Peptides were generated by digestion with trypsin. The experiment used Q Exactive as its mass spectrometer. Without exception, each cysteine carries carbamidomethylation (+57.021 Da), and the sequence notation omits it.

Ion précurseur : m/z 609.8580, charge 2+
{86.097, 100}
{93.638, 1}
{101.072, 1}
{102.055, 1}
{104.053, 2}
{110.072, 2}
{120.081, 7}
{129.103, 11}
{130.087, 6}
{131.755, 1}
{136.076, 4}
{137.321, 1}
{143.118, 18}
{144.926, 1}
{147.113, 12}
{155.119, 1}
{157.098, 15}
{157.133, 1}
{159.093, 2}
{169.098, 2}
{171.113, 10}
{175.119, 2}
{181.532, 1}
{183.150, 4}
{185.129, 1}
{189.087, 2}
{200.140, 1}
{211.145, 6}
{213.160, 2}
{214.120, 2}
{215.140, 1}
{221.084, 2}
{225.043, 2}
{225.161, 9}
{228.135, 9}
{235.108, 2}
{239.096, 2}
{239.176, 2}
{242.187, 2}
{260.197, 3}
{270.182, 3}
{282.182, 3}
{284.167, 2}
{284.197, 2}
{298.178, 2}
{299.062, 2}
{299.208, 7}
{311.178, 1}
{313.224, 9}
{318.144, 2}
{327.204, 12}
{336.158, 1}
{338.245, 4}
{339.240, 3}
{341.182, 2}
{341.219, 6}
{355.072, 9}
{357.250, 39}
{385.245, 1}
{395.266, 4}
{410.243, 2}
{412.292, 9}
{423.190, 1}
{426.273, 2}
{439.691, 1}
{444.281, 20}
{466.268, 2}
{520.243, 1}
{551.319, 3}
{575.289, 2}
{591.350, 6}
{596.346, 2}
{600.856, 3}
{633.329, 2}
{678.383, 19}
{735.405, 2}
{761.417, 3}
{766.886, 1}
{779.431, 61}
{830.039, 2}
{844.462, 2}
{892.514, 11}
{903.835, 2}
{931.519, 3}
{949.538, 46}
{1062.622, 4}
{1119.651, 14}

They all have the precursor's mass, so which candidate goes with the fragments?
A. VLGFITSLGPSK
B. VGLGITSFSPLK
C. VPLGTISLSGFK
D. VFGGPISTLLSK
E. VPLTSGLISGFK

Candidate B: VGLGITSFSPLK.

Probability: 99%
Peak identities: 86.097 (imm L/I), 120.081 (imm F), 129.103 (a2), 130.087 (y1-NH3), 143.118 (internal GL-CO), 147.113 (y1), 157.098 (b2), 171.113 (internal GL), 183.150 (internal PL-CO), 189.087 (internal TS), 211.145 (internal PL), 215.140 (internal IT), 228.135 (internal GLG), 235.108 (internal SF), 242.187 (a3), 260.197 (y2), 270.182 (b3), 284.197 (internal LGI), 298.178 (internal SPL), 299.208 (a4), 318.144 (internal TSF-H2O), 327.204 (b4), 336.158 (internal TSF), 339.240 (y3-H2O), 341.219 (internal GLGI), 357.250 (y3), 385.245 (internal LGIT), 423.190 (internal TSFS), 426.273 (y4-H2O), 444.281 (y4), 466.268 (y9-H2O++), 551.319 (y11-H2O++), 591.350 (y5), 600.856 (p-H2O++), 678.383 (y6), 761.417 (y7-H2O), 779.431 (y7), 844.462 (b9-H2O), 892.514 (y8), 931.519 (y9-H2O), 949.538 (y9), 1062.622 (y10), 1119.651 (y11)